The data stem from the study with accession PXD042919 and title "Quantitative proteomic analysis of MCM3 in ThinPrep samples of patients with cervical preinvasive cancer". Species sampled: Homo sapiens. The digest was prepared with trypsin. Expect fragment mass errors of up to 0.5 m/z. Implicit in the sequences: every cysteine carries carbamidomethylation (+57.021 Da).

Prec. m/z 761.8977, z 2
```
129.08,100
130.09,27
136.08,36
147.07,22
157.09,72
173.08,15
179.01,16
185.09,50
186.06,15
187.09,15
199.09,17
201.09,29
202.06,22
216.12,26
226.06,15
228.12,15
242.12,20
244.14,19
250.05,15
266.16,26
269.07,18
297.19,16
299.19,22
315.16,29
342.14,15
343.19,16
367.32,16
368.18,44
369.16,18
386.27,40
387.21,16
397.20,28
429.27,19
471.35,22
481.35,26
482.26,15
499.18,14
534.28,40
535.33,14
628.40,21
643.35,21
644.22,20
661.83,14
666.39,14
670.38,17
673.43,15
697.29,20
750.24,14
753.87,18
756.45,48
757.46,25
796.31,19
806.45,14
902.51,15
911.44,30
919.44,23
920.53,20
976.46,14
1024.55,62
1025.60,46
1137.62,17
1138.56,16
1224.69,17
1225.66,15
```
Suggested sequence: ALNSIIDVYHKYS
Confidence: very high
Monoisotopic mass: 1521.7827 Da | Mass error: -1.2 ppm | Explained intensity: 42% | Cleavages seen: 10 of 12 | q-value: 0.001 | Protein's organism: Homo sapiens | Neutral mass: 1521.781 Da | Order not shown by the fragments: A1-L2, Y12-S13
Matched peaks: 269.07 = y2 | 397.20 = y3 | 534.28 = y4 | 697.29 = y5 | 796.31 = y6 | 911.44 = y7 | 1024.55 = y8 | 1137.62 = y9 | 1224.69 = y10 | 185.09 = b2 | 299.19 = b3 | 386.27 = b4 | 499.18 = b5 | 368.18 = b4-18 | 481.35 = b5-18 | 157.09 = a2 | 471.35 = a5 | 136.08 = imm(Y) | 535.33 = y4+i | 1025.60 = y8+i | 1225.66 = y10+i